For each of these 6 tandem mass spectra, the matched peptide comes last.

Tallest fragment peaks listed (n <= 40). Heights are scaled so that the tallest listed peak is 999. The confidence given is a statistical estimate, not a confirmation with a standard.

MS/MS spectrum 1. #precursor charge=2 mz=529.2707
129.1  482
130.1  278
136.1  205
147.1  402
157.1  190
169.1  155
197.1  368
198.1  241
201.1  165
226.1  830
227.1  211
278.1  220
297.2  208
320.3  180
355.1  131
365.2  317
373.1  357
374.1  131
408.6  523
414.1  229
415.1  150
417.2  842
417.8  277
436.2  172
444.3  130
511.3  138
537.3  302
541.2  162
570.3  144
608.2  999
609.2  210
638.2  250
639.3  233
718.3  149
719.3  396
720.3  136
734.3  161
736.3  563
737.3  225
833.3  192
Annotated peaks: 147.1: y1 +K, 278.1: y2 +M, 365.2: y3 +S, 436.2: y4 +A, 537.3: y5 +T, 608.2: y6 +A, 736.3: y7 +Q, 833.3: y8 +P, 417.2: y8^2, 129.1: y1-18, 718.3: y7-18, 197.1: a2, 609.2: y6 M+1, 737.3: y7 M+1
Top candidate: [-17.0265]-QIPQATASMK
How sure: 99%
Could also be: -

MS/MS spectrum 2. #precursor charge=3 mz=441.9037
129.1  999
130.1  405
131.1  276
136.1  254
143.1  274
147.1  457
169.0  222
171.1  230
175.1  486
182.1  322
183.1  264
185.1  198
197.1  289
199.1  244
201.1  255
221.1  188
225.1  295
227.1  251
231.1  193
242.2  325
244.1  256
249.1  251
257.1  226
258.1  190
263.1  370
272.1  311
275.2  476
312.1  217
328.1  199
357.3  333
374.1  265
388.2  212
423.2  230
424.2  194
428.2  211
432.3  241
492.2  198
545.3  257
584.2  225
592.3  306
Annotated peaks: 147.1: y1 +K, 275.2: y2 +K, 388.2: y3 +I, 592.3: y5 +GF, 242.2: b2 +LQ, 357.3: b3 +D, 129.1: y1-18, 257.1: y2-18, 225.1: b2-17
Top candidate: LQDM[+15.9949]LDGFIKK
How sure: 99%
Could also be: -

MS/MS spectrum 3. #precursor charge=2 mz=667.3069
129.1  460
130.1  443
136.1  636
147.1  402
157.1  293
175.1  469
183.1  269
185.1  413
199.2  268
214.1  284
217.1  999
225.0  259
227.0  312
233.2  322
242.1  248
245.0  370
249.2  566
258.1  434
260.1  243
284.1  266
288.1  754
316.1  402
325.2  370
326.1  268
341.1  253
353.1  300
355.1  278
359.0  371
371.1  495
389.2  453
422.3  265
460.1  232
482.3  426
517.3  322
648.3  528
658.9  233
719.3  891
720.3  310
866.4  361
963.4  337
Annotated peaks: 147.1: y1 +K, 260.1: y2 +I, 517.3: y4 +EQ, 648.3: y5 +M, 719.3: y6 +A, 866.4: y7 +F, 963.4: y8 +P, 482.3: y8^2, 227.0: b2 +[-17.0265]-QD, 284.1: b3 +G, 371.1: b4 +S, 129.1: y1-18, 242.1: y2-18, 353.1: b4-18, 720.3: y6 M+1
Top candidate: [-17.0265]-QDGSPFAMEQIK
How sure: 99%
Could also be: -

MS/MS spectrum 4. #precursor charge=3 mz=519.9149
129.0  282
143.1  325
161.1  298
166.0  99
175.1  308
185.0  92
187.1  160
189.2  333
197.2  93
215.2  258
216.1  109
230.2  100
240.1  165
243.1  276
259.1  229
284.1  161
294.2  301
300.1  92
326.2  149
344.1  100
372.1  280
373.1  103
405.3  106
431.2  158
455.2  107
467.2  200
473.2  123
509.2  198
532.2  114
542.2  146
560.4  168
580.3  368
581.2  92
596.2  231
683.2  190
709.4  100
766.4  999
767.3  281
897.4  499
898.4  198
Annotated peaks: 166.0: y1 +M[+15.9949], 294.2: y2 +K, 509.2: y4 +SQ, 596.2: y5 +S, 683.2: y6 +S, 189.2: b2 +ST, 431.2: b4 +IE, 284.1: b3-18, 542.2: b5-18, 161.1: a2
Top candidate: STIEEITTSSSQKM[+15.9949]
How sure: 99%
Could also be: -

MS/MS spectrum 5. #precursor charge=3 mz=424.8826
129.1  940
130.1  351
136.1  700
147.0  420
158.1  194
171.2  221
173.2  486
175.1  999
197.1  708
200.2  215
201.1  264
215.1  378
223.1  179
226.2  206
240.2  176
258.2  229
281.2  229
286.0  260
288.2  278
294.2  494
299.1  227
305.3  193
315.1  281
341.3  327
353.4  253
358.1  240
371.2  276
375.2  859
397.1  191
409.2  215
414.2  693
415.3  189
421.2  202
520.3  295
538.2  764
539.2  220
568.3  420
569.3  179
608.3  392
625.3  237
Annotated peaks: 175.1: y1 +R, 288.2: y2 +I, 375.2: y3 +S, 538.2: y4 +Y, 625.3: y5 +S, 299.1: b3 +KLG, 414.2: b4 +D, 158.1: y1-17, 358.1: y3-17, 397.1: b4-17, 281.2: b3-18 or b5^2, 136.1: Y immonium, 415.3: b4 M+1, 539.2: y4 M+1
Top candidate: KLGDM[+15.9949]SSYSIR
How sure: 99%
Could also be: -

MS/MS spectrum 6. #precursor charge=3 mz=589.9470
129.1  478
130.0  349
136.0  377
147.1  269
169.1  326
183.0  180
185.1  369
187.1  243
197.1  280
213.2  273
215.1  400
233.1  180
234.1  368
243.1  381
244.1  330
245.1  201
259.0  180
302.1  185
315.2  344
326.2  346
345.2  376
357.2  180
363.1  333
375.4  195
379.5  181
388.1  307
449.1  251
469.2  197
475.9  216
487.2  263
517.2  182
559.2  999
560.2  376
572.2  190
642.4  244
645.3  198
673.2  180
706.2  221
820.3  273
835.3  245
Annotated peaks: 147.1: y1 +K, 234.1: y2 +S, 363.1: y3 +E, 559.2: y5 +PV, 706.2: y6 +M[+15.9949], 835.3: y7 +E, 187.1: b3^2 +DQK, 487.2: b4 +D, 673.2: b5 +W, 820.3: b6 +F, 129.1: y1-18, 469.2: b4-18, 560.2: y5 M+1
Top candidate: DQKDWFIEM[+15.9949]PVESK
How sure: 99%
Could also be: -

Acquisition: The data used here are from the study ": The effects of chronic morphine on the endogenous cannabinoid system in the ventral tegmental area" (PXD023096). The sample was obtained from Rattus norvegicus. The study asks how repeated (sustained) morphine exposure alters the endogenous cannabinoid system in the rat ventral tegmental area. Ventral tegmental area tissue from rats given morphine or saline twice daily for five days was compared by label-free proteomics: eight rats, each lane cut into seven gel slices. Ventral tegmental area tissue was lysed in RIPA buffer; 100 µg protein was run on SDS-PAGE, each lane cut into 7 slices, in-gel trypsin digested and C18 desalted. NanoLC-ESI-MS/MS in positive mode on an Orbitrap Fusion Lumos; label-free quantification in Progenesis QI. Data were collected on Orbitrap Fusion Lumos. Low-resolution MS/MS; allow 0.5 m/z on fragment masses.